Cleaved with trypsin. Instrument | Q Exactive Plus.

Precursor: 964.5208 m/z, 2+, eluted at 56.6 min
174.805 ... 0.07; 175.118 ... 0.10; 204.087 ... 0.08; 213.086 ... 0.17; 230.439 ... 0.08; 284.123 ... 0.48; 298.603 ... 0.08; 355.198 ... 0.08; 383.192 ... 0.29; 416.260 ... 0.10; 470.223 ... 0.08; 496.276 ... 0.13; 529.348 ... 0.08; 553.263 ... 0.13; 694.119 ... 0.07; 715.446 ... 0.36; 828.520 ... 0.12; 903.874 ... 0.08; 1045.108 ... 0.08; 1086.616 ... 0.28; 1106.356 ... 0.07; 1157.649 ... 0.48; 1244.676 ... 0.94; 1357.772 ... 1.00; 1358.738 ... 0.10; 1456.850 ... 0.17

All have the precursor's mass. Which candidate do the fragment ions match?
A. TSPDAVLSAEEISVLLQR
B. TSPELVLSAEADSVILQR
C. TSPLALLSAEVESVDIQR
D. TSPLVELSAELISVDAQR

Answer A: TSPDAVLSAEEISVLLQR. The counts of b and y ions that match are 10 for A, 4 for B, 2 for C and 1 for D.

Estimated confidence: 99%
What each peak is: 175.118 (y1+), 416.260 (y3+), 529.348 (y4+), 715.446 (y6+), 828.520 (y7+), 1086.616 (y9+), 1157.649 (y10+), 1244.676 (y11+), 1357.772 (y12+), 1456.850 (y13+), 553.263 (b6-H2O+), 213.086 (int(PD)), 284.123 (int(PDA)), 383.192 (int(PDAV)), 496.276 (int(PDAVL))